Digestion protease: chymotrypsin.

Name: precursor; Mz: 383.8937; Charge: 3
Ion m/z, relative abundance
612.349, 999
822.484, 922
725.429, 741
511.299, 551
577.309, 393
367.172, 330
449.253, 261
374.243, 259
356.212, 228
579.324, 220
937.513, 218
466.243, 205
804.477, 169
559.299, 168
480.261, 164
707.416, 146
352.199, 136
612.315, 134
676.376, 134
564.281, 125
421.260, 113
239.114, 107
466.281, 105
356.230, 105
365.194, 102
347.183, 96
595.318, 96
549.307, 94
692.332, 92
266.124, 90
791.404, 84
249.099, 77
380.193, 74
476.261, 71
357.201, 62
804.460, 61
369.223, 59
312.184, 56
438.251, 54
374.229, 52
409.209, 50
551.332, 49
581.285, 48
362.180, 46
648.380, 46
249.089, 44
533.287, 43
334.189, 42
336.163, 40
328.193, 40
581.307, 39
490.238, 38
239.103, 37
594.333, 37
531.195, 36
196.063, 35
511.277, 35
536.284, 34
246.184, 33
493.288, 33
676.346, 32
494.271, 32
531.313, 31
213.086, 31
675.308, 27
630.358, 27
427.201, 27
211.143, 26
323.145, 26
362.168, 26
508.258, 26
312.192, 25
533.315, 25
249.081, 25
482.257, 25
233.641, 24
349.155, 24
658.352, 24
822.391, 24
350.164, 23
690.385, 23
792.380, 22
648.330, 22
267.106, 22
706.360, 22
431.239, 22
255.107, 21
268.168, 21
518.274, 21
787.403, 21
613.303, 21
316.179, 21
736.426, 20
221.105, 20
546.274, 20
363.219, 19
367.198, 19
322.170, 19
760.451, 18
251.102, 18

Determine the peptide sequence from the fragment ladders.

Converting the precursor at m/z 383.8937 (3+) to neutral mass gives 1148.659 Da.

y series, C-terminal end first, starting from the mass of water plus a proton (19.018):
y2 246.184: +227.166 = possibly K + V (order not shown)
y3 374.243: +128.059 = Q
y4 511.299: +137.056 = H
y5 612.349: +101.050 = T
y6 725.429: +113.080 = L/I
y7 822.484: +97.055 = P
y8 937.513: +115.029 = D
Last y ion to whole peptide (MH+): 212.15 = possibly L/I + V (order not shown)

What the steps support is [gap 212.15]DPLTHQ[gap 227.166]; they leave the rest open. Any L could be I.

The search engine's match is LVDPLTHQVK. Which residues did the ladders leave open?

212.15 = LV (calculated 212.152)
227.166 = VK (calculated 227.163)
Whole peptide: calculated 1148.655 Da, measured 1148.659.

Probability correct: 99%
Peak identities: 246.18: y2 | 374.24: y3 | 511.30: y4 | 612.35: y5 | 725.43: y6 | 363.22: y6²⁺ | 822.48: y7 | 937.51: y8 | 328.19: b3 | 356.23: y3-H2O | 493.29: y4-H2O | 494.27: y4-NH3 | 594.33: y5-H2O | 595.32: y5-NH3 | 707.42: y6-H2O | 804.48: y7-H2O | 211.14: int(PL) | 213.09: int(DP) | 221.11: int(TH-H2O) | 239.11: int(TH) | 266.12: int(HQ) | 312.19: int(PLT) | 334.19: int(LTH-H2O) | 352.20: int(LTH) | 365.19: int(HQV) | 367.17: int(THQ) | 449.25: int(PLTH) | 466.24: int(THQV) | 480.26: int(LTHQ) | 577.31: int(PLTHQ) | 676.38: int(PLTHQV)